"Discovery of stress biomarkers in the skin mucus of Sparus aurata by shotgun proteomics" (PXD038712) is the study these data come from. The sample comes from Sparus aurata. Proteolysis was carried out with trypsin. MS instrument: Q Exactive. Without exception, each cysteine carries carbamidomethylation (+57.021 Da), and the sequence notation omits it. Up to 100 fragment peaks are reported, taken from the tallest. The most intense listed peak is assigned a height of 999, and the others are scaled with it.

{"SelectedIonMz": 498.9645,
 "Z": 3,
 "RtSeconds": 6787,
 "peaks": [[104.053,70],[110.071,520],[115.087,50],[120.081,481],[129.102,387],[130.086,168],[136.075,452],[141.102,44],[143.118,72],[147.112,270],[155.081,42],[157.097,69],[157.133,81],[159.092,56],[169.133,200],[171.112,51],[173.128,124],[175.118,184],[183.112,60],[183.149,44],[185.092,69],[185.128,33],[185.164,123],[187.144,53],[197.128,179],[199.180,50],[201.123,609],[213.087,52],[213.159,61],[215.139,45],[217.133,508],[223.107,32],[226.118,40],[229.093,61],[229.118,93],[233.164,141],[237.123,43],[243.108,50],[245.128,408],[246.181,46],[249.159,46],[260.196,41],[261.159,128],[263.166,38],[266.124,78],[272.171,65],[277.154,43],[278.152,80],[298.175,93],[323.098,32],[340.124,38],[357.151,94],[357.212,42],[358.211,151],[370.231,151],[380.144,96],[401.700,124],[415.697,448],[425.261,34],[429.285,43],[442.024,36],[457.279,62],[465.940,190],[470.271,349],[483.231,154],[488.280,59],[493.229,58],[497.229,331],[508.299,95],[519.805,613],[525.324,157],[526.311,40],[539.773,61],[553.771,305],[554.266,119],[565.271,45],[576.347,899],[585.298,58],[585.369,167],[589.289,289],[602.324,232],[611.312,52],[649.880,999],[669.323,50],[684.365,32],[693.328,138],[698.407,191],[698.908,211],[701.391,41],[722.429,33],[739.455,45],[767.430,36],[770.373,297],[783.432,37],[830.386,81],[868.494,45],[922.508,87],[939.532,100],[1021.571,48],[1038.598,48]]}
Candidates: {"VPFLVAETLPRPR": "confident, 99%"}
PTMs: none; Molecular formula: C70H115N19O17; Matched intensity: 38%; Backbone bonds with an ion: 10 of 12; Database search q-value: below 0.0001; Protein: 5'-AMP-activated protein kinase catalytic subunit alpha-1 (PRKAA1, A0A671W2A7); Residues: 373-385
Assignments:
120.081 immonium F
169.133 a2
175.118 y1
197.128 b2
263.166 y4 2+
272.171 y2
358.211 internal-PFL
370.231 y6 2+
429.285 a4
457.279 b4
465.940 y12 3+
470.271 y8 2+
508.299 y4-NH3
519.805 y9 2+
525.324 y4
576.347 y10 2+
649.880 y11 2+
698.407 y12 2+
698.908 y12 2+ isotope
722.429 y6-NH3
739.455 y6
868.494 y7
922.508 y8-NH3
939.532 y8
1021.571 y9-NH3
1038.598 y9
Probably co-isolated: HQAQIDHYLALVNNQVK/4 at m/z 498.52, with y1 147.112, y2 246.181, b2 266.124, y4 488.280, y5 602.324, b6 693.328, y6 701.391, b7 830.386